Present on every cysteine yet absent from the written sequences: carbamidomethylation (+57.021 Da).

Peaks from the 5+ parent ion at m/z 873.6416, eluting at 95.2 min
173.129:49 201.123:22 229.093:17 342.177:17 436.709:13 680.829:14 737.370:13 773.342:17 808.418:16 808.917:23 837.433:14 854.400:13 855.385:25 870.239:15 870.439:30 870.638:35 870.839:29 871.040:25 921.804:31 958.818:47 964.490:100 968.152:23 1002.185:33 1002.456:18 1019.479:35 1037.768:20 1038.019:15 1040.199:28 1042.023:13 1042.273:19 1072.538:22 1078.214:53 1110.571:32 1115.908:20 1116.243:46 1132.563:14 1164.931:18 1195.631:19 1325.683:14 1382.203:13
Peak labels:
808.418: y14(2+)
1110.571: y19(2+)
1195.631: y21(2+)
1382.203: y24(2+)
921.804: y24(3+)
964.490: y25(3+)
1002.185: y26(3+)
1040.199: y27(3+)
1078.214: y28(3+)
1115.908: y29(3+)
1164.931: y30(3+)
201.123: b2
773.342: b7
1019.479: b9
1132.563: b10
854.400: b8-H2O
855.385: b8-NH3
1002.456: b9-NH3
173.129: a2
870.239: precursor-NH3(5+)
229.093: int(NN)
342.177: int(INN)
808.917: y14(2+) iso1
870.439: precursor-NH3(5+) iso1
870.638: precursor-NH3(5+) iso2
870.839: precursor-NH3(5+) iso3
1116.243: y29(3+) iso1
Proposed sequence: SLQDNTNVFINNIQNMQGLVDKYVSAIDQQVERLEAEK (probable, 90%)
Mods: none
Molecular formula: C187H303N53O65S
Precursor mass error: -0.9 ppm
Share of listed intensity explained: 75%
Cleavages seen: 12 of 37
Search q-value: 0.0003
Protein's organism: Chlamydomonas reinhardtii

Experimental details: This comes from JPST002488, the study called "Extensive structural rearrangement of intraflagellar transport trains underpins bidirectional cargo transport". The sample was sourced from Chlamydomonas reinhardtii. Recorded for this sample: strain: CC-4422 (dhc1b-3, mt+); genotype: dhc1b-3 temperature-sensitive dynein-2 heavy chain mutant; material: cilia; treatment: 34 °C for 10 hours, in situ DSSO cross-linking; medium: Tris-acetate-phosphate (TAP); extract: DSSO cross-linked peptides, size exclusion chromatography fraction; fraction: SEC B2. Digestion of the proteins employed trypsin. The instrument used was Orbitrap Eclipse.